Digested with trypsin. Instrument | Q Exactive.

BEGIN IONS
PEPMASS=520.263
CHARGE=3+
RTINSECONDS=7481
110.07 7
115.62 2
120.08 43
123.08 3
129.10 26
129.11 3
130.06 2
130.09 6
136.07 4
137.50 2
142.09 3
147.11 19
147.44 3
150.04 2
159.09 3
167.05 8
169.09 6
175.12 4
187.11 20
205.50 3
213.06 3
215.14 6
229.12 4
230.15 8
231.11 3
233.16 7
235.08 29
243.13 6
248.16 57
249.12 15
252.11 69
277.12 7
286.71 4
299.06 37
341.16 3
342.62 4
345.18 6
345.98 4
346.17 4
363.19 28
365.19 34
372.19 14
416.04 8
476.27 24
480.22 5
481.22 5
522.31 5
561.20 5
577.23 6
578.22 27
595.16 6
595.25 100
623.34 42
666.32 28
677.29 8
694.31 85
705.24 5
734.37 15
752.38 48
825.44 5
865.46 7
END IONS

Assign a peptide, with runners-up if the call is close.
NHIDDVIEFLDTK [99%]

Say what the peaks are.
y1 at 147.11, y2 at 248.16, y3 at 363.19, y4 at 476.27, y5 at 623.34, y6 at 752.38, y7 at 865.46, b2 at 252.11, b3 at 365.19, b4 at 480.22, b5 at 595.25, b6 at 694.31, y1-18 at 129.10, y1-17 at 130.09, y2-18 at 230.15, y3-18 at 345.18, y6-18 at 734.37, b2-17 at 235.08, b5-18 at 577.23, b5-17 at 578.22, b6-17 at 677.29, int. IE-28 at 215.14, int. ID at 229.12, int. IE at 243.13, int. EF-28 at 249.12, int. EF at 277.12, imm H at 110.07, imm F at 120.08

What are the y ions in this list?
y1, y2, y3, y4, y5, y6 and y7.

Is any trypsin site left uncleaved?
No.